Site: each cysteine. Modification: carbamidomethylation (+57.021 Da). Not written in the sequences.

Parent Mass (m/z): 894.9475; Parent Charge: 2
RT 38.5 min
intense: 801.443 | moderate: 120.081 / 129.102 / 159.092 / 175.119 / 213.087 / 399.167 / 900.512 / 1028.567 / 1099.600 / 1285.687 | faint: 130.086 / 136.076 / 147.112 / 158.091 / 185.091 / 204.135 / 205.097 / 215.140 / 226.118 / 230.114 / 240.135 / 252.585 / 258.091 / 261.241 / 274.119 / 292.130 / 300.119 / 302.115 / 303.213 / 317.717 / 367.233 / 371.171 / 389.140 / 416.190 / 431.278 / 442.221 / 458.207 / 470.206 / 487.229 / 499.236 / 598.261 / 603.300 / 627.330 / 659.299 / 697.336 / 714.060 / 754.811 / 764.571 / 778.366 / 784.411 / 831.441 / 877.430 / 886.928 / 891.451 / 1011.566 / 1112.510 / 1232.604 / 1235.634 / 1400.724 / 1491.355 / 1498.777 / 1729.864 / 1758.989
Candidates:
1. FGSPDWAQVPCLQKR (very high)
Calculated mass: 1787.8777 Da
Neutral mass: 1787.880 Da
Order not shown by the fragments: F1-G2, P10-L12
Ion assignments:
175.119	y1
303.213	y2
431.278	y3
801.443	y6
900.512	y7
1028.567	y8
1099.600	y9
1285.687	y10
1400.724	y11
205.097	b2
292.130	b3
158.091	y1-NH3
784.411	y6-NH3
274.119	b3-H2O
371.171	b4-H2O
185.091	internal SP
213.087	internal PD
258.091	internal PC
300.119	internal SPD
302.115	internal DW
399.167	internal PDW
470.206	internal PDWA
499.236	internal PCLQ
598.261	internal PDWAQ
627.330	internal PCLQK
697.336	internal PDWAQV
120.081	F immonium
159.092	W immonium

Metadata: Recorded for this sample: run type: standard. Fragmentation method: HCD. The peptides are synthetic standards.